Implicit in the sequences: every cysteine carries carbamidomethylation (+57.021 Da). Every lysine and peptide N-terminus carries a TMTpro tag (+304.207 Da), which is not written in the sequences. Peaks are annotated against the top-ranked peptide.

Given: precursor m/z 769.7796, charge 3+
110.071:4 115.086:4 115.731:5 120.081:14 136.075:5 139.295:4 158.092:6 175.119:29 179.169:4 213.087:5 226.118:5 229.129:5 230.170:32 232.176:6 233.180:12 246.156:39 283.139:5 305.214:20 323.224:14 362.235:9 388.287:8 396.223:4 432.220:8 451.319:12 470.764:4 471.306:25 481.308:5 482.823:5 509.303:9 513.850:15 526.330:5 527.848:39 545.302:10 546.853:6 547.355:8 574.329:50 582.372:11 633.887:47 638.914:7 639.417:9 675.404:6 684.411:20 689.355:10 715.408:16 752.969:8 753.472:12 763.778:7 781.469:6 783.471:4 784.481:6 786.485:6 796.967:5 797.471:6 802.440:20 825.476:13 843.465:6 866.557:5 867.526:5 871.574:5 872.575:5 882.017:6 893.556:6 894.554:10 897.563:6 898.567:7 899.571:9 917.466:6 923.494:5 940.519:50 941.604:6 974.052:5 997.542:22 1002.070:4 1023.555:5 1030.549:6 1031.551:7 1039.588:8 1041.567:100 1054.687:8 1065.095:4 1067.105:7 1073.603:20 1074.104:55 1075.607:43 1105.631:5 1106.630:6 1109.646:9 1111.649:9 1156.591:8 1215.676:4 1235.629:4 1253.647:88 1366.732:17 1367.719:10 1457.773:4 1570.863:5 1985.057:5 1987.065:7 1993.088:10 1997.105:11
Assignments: y1 +R at 175.119, y2 +A at 246.156, y4 +GE at 432.220, y5 +L at 545.302, y7 +GL at 715.408, y8 +Q at 843.465, y9 +P at 940.519, y9++ at 470.764, y10 +T at 1041.567, y11 +D at 1156.591, y12 +P at 1253.647, y13 +L at 1366.732, b1 +G at 362.235, b2 +F at 509.303, b3 +K at 941.604, b3++ at 471.306, b4 +L at 1054.687, b4++ at 527.848, b6++ +PD at 633.887, b7++ +T at 684.411, b9++ +PQ at 796.967, b10++ +G at 825.476, b11++ +L at 882.017, b15++ at 1067.105, y1-NH3 at 158.092, y2-NH3 at 229.129, y9-NH3 at 923.494, y10-H2O at 1023.555, y12-H2O at 1235.629, b7-H2O++ at 675.404, a2 at 481.308, precursor-H2O+++ at 763.778, int(PD) at 213.087, int(PQ) at 226.118, int(PQG) at 283.139, int(PQGL) at 396.223, imm. F at 120.081, whole tag at 305.214, b9++ isotope at 797.471
Candidate peptides:
* GFKLPDTPQGLLGEAR	firm, 99%
Chemical formula: C92[13C]14H173N23[15N]4O29; Share of listed intensity explained: 52%; Bonds covered: 14 of 15; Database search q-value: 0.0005; Protein's organism: Homo sapiens; Neutral mass: 2306.317 Da; Order not fixed by the main ion series: G13-E14

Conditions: Biological source: Homo sapiens. Enzymatic digestion was performed using trypsin. The fragmentation method was HCD, and the measurements were made on Orbitrap Exploris 480.